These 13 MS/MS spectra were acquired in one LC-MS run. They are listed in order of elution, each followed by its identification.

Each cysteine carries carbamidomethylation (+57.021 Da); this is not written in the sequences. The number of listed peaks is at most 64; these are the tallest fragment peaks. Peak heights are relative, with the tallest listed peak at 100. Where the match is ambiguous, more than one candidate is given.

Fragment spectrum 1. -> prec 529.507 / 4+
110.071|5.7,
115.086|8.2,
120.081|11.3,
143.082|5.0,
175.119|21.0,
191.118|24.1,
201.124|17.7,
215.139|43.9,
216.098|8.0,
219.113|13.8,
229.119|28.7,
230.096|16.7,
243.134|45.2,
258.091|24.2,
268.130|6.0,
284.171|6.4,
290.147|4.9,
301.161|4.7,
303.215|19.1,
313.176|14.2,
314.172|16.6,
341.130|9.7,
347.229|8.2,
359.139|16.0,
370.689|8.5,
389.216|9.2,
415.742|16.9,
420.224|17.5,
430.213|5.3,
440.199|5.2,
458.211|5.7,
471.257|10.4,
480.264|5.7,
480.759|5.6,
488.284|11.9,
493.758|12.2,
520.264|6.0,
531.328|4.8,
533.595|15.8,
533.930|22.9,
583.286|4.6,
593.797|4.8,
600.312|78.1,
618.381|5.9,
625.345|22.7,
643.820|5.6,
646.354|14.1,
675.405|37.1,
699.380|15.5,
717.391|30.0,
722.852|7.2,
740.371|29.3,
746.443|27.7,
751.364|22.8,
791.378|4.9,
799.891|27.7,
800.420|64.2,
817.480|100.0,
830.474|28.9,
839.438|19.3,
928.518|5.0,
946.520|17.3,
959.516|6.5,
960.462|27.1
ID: NTAVMPGGTTAHPDRDYVGR
How sure: probable
Cleavages seen: 6 of 19
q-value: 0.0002
Species: Mycobacterium tuberculosis
Measured neutral mass: 2113.999 Da
Explained peaks:
| m/z | ion |
|---|---|
| 175.119 | y1 +R |
| 643.820 | y11 2+ |
| 722.852 | y13 2+ +GT |
| 751.364 | y14 2+ +G |
| 799.891 | y15 2+ +P |
| 533.595 | y15 3+ |
| 216.098 | b2 +NT |
| 960.462 | y8-NH3 |
| 791.378 | y15-NH3 2+ |
| 110.071 | imm. H |
| 533.930 | y15 3+ iso1 |
Looks chimeric with: LEAAGATVTVK [z=2] - b2 243.134, b3 314.172, y3 347.229, y6 618.381, y7 675.405, y8 746.443, y9 817.480, y10 946.520

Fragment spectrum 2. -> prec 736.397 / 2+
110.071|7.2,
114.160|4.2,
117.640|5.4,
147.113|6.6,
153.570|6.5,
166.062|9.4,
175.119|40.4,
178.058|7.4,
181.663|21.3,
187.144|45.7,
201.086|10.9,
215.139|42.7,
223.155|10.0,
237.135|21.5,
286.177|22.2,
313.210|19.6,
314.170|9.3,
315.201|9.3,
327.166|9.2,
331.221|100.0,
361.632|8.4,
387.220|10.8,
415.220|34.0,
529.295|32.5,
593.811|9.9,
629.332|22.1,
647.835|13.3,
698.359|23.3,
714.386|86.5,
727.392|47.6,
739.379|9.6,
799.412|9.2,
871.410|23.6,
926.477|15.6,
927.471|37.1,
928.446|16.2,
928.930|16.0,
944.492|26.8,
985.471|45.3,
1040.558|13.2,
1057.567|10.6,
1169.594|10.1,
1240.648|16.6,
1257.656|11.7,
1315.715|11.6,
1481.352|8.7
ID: TLAELGATPTADRR
How sure: probable
Cleavages seen: 6 of 13
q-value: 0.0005
Species: Mycobacterium tuberculosis
Measured neutral mass: 1470.779 Da
Explained peaks:
| m/z | ion |
|---|---|
| 175.119 | y1 +R |
| 331.221 | y2 +R |
| 944.492 | y9 |
| 1057.567 | y10 +L |
| 529.295 | y10 2+ |
| 593.811 | y11 2+ +E |
| 1257.656 | y12 +A |
| 629.332 | y12 2+ |
| 215.139 | b2 +TL |
| 286.177 | b3 +A |
| 415.220 | b4 +E |
| 313.210 | y2-H2O |
| 698.359 | y6-NH3 |
| 799.412 | y7-NH3 |
| 926.477 | y9-H2O |
| 927.471 | y9-NH3 |
| 1040.558 | y10-NH3 |
| 1169.594 | y11-NH3 |
| 187.144 | a2 |
| 727.392 | prec-H2O 2+ |
| 201.086 | int. AE |
| 314.170 | int. LAE |
| 327.166 | int. GATP |

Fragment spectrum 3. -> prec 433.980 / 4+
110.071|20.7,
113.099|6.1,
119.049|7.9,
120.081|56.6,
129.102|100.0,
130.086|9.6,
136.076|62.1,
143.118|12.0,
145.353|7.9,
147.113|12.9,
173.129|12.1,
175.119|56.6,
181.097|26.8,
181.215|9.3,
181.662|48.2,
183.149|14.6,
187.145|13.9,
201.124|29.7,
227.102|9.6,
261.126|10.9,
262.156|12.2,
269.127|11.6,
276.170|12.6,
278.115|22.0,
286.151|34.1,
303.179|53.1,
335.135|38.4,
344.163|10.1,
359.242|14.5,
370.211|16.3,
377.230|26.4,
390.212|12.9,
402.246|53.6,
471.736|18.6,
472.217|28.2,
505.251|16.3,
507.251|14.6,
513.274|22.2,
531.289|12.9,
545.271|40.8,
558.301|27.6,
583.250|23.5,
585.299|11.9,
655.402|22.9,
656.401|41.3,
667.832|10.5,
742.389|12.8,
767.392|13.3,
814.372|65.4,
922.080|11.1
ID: FKNDIAREDIEVQR
How sure: confident
Cleavages seen: 7 of 13
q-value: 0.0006
Species: Mycobacterium tuberculosis
Measured neutral mass: 1731.891 Da
Explained peaks:
| m/z | ion |
|---|---|
| 175.119 | y1 +R |
| 303.179 | y2 +Q |
| 402.246 | y3 +V |
| 531.289 | y4 +E |
| 276.170 | b2 +FK |
| 390.212 | b3 +N |
| 545.271 | b9 2+ |
| 286.151 | y2-NH3 |
| 513.274 | y4-H2O |
| 472.217 | int. ARED |
| 120.081 | imm. F |

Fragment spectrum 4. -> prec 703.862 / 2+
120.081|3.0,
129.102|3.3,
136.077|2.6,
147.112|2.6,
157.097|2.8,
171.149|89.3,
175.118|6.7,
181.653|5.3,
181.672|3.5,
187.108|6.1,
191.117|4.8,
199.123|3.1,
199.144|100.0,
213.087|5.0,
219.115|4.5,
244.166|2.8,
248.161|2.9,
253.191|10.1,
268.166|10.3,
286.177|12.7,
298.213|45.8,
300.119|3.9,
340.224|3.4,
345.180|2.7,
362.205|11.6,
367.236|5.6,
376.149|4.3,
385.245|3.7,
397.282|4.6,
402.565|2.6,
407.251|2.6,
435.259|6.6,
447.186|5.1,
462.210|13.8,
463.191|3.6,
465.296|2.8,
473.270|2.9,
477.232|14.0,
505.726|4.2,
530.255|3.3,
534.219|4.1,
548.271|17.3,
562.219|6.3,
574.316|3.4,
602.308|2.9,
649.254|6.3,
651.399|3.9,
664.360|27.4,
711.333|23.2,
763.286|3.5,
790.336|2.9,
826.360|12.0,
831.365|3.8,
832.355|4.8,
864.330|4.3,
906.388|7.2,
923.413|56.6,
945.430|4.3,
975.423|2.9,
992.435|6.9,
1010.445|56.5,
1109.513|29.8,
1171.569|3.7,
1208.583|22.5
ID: VVVVSPDYADNTK
How sure: confident
Cleavages seen: 11 of 12
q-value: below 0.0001
Species: Mycobacterium tuberculosis
Measured neutral mass: 1405.709 Da
Explained peaks:
| m/z | ion |
|---|---|
| 147.112 | y1 +K |
| 248.161 | y2 +T |
| 362.205 | y3 +N |
| 477.232 | y4 +D |
| 548.271 | y5 +A |
| 711.333 | y6 +Y |
| 826.360 | y7 +D |
| 923.413 | y8 +P |
| 462.210 | y8 2+ |
| 1010.445 | y9 +S |
| 505.726 | y9 2+ |
| 1109.513 | y10 +V |
| 1208.583 | y11 +V |
| 199.144 | b2 +VV |
| 298.213 | b3 +V |
| 397.282 | b4 +V |
| 129.102 | y1-H2O |
| 345.180 | y3-NH3 |
| 530.255 | y5-H2O |
| 906.388 | y8-NH3 |
| 992.435 | y9-H2O |
| 171.149 | a2 |
| 187.108 | int. VS |
| 213.087 | int. PD |
| 268.166 | int. VVS-H2O |
| 286.177 | int. VVS |
| 300.119 | int. SPD |
| 376.149 | int. PDY |
| 385.245 | int. VVVS |
| 447.186 | int. PDYA |
| 562.219 | int. PDYAD |
| 136.077 | imm. Y |

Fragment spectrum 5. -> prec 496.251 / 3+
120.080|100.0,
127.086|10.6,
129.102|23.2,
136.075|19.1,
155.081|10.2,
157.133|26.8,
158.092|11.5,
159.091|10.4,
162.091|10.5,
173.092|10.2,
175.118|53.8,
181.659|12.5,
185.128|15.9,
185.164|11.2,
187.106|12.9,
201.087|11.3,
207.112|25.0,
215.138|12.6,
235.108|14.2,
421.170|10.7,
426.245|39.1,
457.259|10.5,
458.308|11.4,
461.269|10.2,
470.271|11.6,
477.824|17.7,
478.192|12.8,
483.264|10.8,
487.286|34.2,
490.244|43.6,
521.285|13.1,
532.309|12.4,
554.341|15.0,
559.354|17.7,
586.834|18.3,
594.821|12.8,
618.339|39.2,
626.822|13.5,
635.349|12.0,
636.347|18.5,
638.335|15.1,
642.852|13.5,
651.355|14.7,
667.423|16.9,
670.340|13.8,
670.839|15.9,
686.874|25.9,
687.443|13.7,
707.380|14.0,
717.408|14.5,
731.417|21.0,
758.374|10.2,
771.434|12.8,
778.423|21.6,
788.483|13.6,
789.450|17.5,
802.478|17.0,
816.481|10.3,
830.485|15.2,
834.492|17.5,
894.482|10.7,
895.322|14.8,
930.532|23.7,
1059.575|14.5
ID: FSTADAYLKPAM[Oxidation]R
How sure: confident
Cleavages seen: 8 of 12
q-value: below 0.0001
Species: Mycobacterium tuberculosis
Measured neutral mass: 1485.731 Da
Explained peaks:
| m/z | ion |
|---|---|
| 175.118 | y1 +R |
| 490.244 | y4 +PAM[Oxidation] |
| 618.339 | y5 +K |
| 731.417 | y6 +L |
| 894.482 | y7 +Y |
| 483.264 | y8 2+ +A |
| 626.822 | y11 2+ +TAD |
| 670.340 | y12 2+ +S |
| 235.108 | b2 +FS |
| 158.092 | y1-NH3 |
| 426.245 | y4-CH4SO |
| 554.341 | y5-CH4SO |
| 667.423 | y6-CH4SO |
| 830.485 | y7-CH4SO |
| 594.821 | y11-CH4SO 2+ |
| 638.335 | y12-CH4SO 2+ |
| 207.112 | a2 |
| 421.170 | int. ADAY |
| 120.080 | imm. F |
| 136.075 | imm. Y |
| 670.839 | y12 2+ iso1 |

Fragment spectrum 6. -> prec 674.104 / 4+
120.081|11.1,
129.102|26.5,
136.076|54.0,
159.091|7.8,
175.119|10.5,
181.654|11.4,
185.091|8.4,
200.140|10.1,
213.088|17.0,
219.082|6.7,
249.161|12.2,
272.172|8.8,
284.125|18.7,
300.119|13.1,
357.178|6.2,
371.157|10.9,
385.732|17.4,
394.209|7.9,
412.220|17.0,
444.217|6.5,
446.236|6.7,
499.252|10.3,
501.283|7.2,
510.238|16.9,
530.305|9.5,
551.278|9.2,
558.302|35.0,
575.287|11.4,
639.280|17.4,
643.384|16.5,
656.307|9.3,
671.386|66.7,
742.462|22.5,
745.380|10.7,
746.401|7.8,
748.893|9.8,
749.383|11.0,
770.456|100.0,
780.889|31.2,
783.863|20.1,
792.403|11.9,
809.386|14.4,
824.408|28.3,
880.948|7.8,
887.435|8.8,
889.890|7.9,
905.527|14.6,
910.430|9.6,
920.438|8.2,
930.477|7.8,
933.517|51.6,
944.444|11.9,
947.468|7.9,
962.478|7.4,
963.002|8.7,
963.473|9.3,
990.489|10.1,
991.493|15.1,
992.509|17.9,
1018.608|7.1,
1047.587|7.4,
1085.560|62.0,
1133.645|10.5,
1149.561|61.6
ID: RGATTALVYLSPDAKPAATGLESTM[Oxidation]R
How sure: probable
Cleavages seen: 12 of 25
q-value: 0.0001
Species: Mycobacterium tuberculosis
Measured neutral mass: 2692.387 Da
Explained peaks:
| m/z | ion |
|---|---|
| 175.119 | y1 +R |
| 510.238 | y4 +STM[Oxidation] |
| 639.280 | y5 +E |
| 809.386 | y7 +GL |
| 910.430 | y8 +T |
| 1149.561 | y11 +PAA |
| 575.287 | y11 2+ |
| 780.889 | y15 2+ |
| 824.408 | y16 2+ +S |
| 880.948 | y17 2+ +L |
| 962.478 | y18 2+ +Y |
| 558.302 | b6 |
| 671.386 | b7 +L |
| 770.456 | b8 +V |
| 385.732 | b8 2+ |
| 933.517 | b9 +Y |
| 1133.645 | b11 +LS |
| 446.236 | y4-CH4SO |
| 1085.560 | y11-CH4SO |
| 748.893 | y15-CH4SO 2+ |
| 792.403 | y16-CH4SO 2+ |
| 930.477 | y18-CH4SO 2+ |
| 963.002 | b20-NH3 2+ |
| 530.305 | a6 |
| 742.462 | a8 |
| 905.527 | a9 |
| 185.091 | int. SP |
| 200.140 | int. AK |
| 213.088 | int. PD |
| 284.125 | int. PDA |
| 300.119 | int. SPD |
| 371.157 | int. SPDA |
| 412.220 | int. PDAK |
| 136.076 | imm. Y |

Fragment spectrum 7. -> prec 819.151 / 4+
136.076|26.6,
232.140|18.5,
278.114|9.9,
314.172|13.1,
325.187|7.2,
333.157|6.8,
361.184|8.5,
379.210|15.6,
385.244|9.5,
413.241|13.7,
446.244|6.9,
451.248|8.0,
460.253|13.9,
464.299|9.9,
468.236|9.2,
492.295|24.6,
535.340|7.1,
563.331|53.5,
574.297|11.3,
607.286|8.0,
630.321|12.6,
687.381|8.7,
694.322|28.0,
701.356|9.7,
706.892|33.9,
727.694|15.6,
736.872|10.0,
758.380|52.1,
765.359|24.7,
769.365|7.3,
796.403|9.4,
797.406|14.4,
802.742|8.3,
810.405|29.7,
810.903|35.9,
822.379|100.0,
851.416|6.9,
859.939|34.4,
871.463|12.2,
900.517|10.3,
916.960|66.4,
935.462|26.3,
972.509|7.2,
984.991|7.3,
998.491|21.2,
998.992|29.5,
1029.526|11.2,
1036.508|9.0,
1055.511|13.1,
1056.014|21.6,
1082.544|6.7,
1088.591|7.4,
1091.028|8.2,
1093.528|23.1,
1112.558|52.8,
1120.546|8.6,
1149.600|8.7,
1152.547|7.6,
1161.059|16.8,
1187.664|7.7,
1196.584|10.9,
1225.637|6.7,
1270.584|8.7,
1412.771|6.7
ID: LGAHLAPGTTVMHEGFVNYNAGTLGASM[Oxidation]VEGR
How sure: confident
Cleavages seen: 20 of 31
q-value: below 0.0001
Species: Mycobacterium tuberculosis
Measured neutral mass: 3272.575 Da
Explained peaks:
| m/z | ion |
|---|---|
| 232.140 | y2 +GR |
| 361.184 | y3 +E |
| 460.253 | y4 +V |
| 607.286 | y5 +M[Oxidation] |
| 694.322 | y6 +S |
| 765.359 | y7 +A |
| 822.379 | y8 +G |
| 935.462 | y9 +L |
| 468.236 | y9 2+ |
| 1036.508 | y10 +T |
| 1093.528 | y11 +G |
| 379.210 | b4 |
| 492.295 | b5 +L |
| 563.331 | b6 +A |
| 1149.600 | b12 |
| 736.872 | b15 2+ +HEG |
| 810.405 | b16 2+ +F |
| 859.939 | b17 2+ +V |
| 916.960 | b18 2+ +N |
| 998.491 | b19 2+ +Y |
| 1055.511 | b20 2+ +N |
| 1091.028 | b21 2+ +A |
| 727.694 | b21 3+ |
| 630.321 | y6-CH4SO |
| 701.356 | y7-CH4SO |
| 758.380 | y8-CH4SO |
| 871.463 | y9-CH4SO |
| 972.509 | y10-CH4SO |
| 769.365 | y15-H2O 2+ |
| 1270.584 | y24-NH3 2+ |
| 451.248 | b10-H2O 2+ |
| 1161.059 | b23-H2O 2+ |
| 464.299 | a5 |
| 535.340 | a6 |
| 278.114 | int. NY |
| 136.076 | imm. Y |
| 810.903 | b16 2+ iso1 |
| 998.992 | b19 2+ iso1 |
| 1056.014 | b20 2+ iso1 |
Looks chimeric with: LEAVIPNCPVVMPAK [z=2] - b3 314.172, b4 413.241, y4 446.244, y10 1112.558

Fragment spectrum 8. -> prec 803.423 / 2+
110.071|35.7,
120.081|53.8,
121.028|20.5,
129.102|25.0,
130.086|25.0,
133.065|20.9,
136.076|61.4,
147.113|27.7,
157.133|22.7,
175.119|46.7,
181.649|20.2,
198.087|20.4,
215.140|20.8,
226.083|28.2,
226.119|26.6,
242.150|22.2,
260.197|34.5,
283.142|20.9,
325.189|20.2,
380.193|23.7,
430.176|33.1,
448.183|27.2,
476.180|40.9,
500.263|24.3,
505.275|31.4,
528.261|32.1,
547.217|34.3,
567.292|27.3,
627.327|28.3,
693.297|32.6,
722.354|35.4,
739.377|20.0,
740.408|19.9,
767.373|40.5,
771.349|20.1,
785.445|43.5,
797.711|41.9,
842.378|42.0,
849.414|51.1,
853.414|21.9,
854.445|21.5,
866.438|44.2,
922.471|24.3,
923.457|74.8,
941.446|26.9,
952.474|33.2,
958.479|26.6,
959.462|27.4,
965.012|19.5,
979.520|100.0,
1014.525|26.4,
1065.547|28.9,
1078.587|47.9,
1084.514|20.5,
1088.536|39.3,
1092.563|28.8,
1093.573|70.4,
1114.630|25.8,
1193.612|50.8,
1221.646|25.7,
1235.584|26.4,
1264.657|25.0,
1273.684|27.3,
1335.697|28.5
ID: GYLGHVLVFDTSAAR
How sure: probable
Cleavages seen: 6 of 14
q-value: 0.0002
Species: Mycobacterium tuberculosis
Measured neutral mass: 1604.831 Da
Explained peaks:
| m/z | ion |
|---|---|
| 175.119 | y1 +R |
| 505.275 | y5 |
| 767.373 | y7 +FD |
| 866.438 | y8 +V |
| 979.520 | y9 +L |
| 1078.587 | y10 +V |
| 528.261 | b5 |
| 627.327 | b6 +V |
| 740.408 | b7 +L |
| 849.414 | y8-NH3 |
| 500.263 | a5 |
| 110.071 | imm. H |
| 120.081 | imm. F |
| 136.076 | imm. Y |
Looks chimeric with: IAGTPESQEYVFFVADSQHER [z=3] - b3 242.150, y7 842.378, y8 941.446, y10 1235.584

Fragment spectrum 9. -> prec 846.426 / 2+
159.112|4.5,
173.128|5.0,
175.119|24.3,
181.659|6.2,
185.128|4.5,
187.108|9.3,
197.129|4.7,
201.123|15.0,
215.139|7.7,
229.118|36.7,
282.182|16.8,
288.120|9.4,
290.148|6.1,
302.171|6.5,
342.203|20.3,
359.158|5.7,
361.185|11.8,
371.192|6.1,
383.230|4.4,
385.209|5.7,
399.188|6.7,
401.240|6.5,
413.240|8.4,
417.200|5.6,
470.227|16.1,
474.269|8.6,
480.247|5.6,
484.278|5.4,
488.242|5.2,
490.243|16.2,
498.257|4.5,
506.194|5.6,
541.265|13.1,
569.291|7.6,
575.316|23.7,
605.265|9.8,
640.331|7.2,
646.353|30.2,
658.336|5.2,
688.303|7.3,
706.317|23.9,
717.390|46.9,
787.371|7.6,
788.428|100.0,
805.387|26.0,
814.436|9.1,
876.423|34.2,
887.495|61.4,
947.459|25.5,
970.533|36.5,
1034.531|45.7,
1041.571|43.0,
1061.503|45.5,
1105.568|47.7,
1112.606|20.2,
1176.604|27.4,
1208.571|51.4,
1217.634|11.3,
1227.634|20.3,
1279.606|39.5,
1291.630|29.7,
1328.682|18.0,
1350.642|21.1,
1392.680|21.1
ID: VELAAFNAAVTDWER
How sure: confident
Cleavages seen: 12 of 14
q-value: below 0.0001
Species: Mycobacterium tuberculosis
Measured neutral mass: 1690.837 Da
Explained peaks:
| m/z | ion |
|---|---|
| 175.119 | y1 +R |
| 490.243 | y3 +WE |
| 605.265 | y4 +D |
| 706.317 | y5 +T |
| 805.387 | y6 +V |
| 876.423 | y7 +A |
| 947.459 | y8 +A |
| 1061.503 | y9 +N |
| 1208.571 | y10 +F |
| 1279.606 | y11 +A |
| 1350.642 | y12 +A |
| 229.118 | b2 +VE |
| 342.203 | b3 +L |
| 413.240 | b4 +A |
| 484.278 | b5 +A |
| 688.303 | y5-H2O |
| 787.371 | y6-H2O |
| 201.123 | a2 |
| 385.209 | int. ELAA |
Looks chimeric with: VSITDAAM[Oxidation]VAAATLADR [z=2] - b2 187.108, y2 290.148, y3 361.185, b4 401.240, y4 474.269, y5 575.316, y6 646.353, y7 717.390, y8 788.428, y9 887.495, y10 1034.531, y11 1105.568, y12 1176.604, y13 1291.630, y14 1392.680

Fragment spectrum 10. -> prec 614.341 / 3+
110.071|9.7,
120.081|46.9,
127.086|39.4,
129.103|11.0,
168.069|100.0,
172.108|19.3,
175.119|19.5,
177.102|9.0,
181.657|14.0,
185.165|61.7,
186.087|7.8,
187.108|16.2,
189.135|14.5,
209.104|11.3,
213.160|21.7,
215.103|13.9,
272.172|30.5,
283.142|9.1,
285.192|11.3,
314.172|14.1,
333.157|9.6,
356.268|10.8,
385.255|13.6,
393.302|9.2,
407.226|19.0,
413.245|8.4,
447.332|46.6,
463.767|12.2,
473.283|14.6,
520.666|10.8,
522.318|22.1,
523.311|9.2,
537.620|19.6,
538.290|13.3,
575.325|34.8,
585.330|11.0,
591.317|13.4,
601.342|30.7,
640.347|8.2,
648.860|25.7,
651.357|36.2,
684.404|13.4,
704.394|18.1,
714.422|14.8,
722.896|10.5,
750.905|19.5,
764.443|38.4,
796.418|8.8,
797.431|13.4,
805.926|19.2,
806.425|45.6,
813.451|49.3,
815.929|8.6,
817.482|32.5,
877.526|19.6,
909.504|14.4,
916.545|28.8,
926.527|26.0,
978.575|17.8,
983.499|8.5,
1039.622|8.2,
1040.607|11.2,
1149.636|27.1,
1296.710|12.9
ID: LVQGFFGNTLIEHLPR
How sure: confident
Cleavages seen: 12 of 15
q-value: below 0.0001
Species: Mycobacterium tuberculosis
Measured neutral mass: 1840.001 Da
Explained peaks:
| m/z | ion |
|---|---|
| 175.119 | y1 +R |
| 272.172 | y2 +P |
| 385.255 | y3 +L |
| 522.318 | y4 +H |
| 651.357 | y5 +E |
| 764.443 | y6 +I |
| 877.526 | y7 +L |
| 978.575 | y8 +T |
| 1149.636 | y10 +GN |
| 575.325 | y10 2+ |
| 1296.710 | y11 +F |
| 648.860 | y11 2+ |
| 750.905 | y13 2+ +GF |
| 213.160 | b2 +LV |
| 640.347 | y11-NH3 2+ |
| 805.926 | y14-H2O 2+ |
| 806.425 | y14-NH3 2+ |
| 185.165 | a2 |
| 186.087 | int. QG |
| 333.157 | int. QGF |
| 110.071 | imm. H |
| 120.081 | imm. F |

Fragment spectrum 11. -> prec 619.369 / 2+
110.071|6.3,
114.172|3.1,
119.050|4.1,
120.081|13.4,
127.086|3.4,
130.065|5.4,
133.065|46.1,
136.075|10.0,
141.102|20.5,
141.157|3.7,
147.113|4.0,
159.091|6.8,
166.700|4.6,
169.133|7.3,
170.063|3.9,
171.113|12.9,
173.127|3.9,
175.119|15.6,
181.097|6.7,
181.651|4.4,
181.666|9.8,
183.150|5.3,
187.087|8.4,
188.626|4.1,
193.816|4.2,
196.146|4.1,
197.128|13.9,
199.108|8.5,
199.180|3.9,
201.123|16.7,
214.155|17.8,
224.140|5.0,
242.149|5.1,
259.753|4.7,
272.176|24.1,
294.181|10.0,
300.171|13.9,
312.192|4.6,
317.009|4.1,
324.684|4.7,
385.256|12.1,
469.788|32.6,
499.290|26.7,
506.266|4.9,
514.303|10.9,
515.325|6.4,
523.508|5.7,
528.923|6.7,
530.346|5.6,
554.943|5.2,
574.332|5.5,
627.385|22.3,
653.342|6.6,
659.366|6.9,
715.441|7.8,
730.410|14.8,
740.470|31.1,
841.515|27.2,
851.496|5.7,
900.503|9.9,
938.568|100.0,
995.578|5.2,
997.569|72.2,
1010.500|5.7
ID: LWPTLIEPLR
How sure: confident
Cleavages seen: 7 of 9
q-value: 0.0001
Species: Mycobacterium tuberculosis
Measured neutral mass: 1236.723 Da
Explained peaks:
| m/z | ion |
|---|---|
| 175.119 | y1 +R |
| 385.256 | y3 +PL |
| 514.303 | y4 +E |
| 627.385 | y5 +I |
| 740.470 | y6 +L |
| 841.515 | y7 +T |
| 938.568 | y8 +P |
| 469.788 | y8 2+ |
| 300.171 | b2 +LW |
| 272.176 | a2 |
| 294.181 | int. PTL-H2O |
| 312.192 | int. PTL |
| 159.091 | imm. W |

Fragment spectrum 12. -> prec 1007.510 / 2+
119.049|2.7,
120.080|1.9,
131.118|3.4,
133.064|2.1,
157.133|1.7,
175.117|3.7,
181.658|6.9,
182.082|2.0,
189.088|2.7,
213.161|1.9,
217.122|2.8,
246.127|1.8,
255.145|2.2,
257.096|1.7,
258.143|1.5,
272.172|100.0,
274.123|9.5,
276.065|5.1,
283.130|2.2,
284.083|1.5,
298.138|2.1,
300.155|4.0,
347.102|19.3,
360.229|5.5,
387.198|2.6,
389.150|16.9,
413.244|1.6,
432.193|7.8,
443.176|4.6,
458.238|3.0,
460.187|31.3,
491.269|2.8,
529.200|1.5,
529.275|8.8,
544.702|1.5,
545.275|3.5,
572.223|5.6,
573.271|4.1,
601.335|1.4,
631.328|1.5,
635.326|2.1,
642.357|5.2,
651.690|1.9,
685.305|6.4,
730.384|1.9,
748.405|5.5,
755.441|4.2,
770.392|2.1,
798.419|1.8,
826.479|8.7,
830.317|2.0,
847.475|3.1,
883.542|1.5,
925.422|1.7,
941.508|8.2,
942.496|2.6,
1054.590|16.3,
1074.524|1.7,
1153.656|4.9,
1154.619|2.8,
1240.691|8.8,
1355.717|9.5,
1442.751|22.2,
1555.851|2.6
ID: VIFMVTGVLPTEDEISTY
How sure: probable
Cleavages seen: 7 of 17
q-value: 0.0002
Species: Mycobacterium tuberculosis
Measured neutral mass: 2013.005 Da
Explained peaks:
| m/z | ion |
|---|---|
| 182.082 | y1 +Y |
| 283.130 | y2 +T |
| 213.161 | b2 +VI |
| 360.229 | b3 +F |
| 491.269 | b4 +M |
| 748.405 | b7 +VTG |
| 847.475 | b8 +V |
| 120.080 | imm. F |
Looks chimeric with: ICDAISDSVLDALLAADPR [z=2] - y2 272.172, b2 274.123, y3 387.198, b3 389.150, y4 458.238, b4 460.187, y5 529.275, b5 573.271, y6 642.357, y7 755.441, y8 826.479, y9 941.508, y10 1054.590, y11 1153.656, y12 1240.691, y13 1355.717, y14 1442.751

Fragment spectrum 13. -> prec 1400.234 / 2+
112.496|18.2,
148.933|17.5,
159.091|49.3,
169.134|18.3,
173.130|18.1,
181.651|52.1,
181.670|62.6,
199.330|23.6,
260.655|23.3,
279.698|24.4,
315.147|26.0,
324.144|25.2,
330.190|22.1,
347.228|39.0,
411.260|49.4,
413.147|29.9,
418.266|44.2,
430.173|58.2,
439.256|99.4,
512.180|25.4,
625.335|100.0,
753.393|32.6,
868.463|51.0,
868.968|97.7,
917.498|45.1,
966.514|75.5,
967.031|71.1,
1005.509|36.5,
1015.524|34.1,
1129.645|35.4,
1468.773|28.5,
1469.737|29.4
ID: [Gln->pyro-Glu]-QTLLWQDPVPAVSHDLVGEAEIASLK
How sure: probable
Cleavages seen: 9 of 25
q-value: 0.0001
Species: Mycobacterium tuberculosis
Measured neutral mass: 2798.453 Da
Explained peaks:
| m/z | ion |
|---|---|
| 347.228 | y3 +SLK |
| 418.266 | y4 +A |
| 917.498 | y9 |
| 1129.645 | y11 +LV |
| 1468.773 | y14 +SHD |
| 868.463 | y17 2+ +PAV |
| 439.256 | b4 |
| 625.335 | b5 +W |
| 753.393 | b6 +Q |
| 1015.524 | y20-NH3 2+ |
| 411.260 | a4 |
| 315.147 | int. WQ |
| 430.173 | int. WQD |
| 159.091 | imm. W |
| 868.968 | y17 2+ iso1 |

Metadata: Origin (species): Mycobacterium tuberculosis H37Rv. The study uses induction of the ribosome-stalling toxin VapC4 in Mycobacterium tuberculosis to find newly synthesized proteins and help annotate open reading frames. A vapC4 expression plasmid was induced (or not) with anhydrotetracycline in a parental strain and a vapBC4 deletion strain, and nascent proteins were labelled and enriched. Cultures induced with anhydrotetracycline 36 h, labelled with azidohomoalanine 12 h; newly synthesized proteins captured on alkyne click-chemistry resin, on-column trypsin digestion; label-free LC-MS/MS on Orbitrap Eclipse. Proteins were proteolysed with trypsin. Acquired on Orbitrap Eclipse.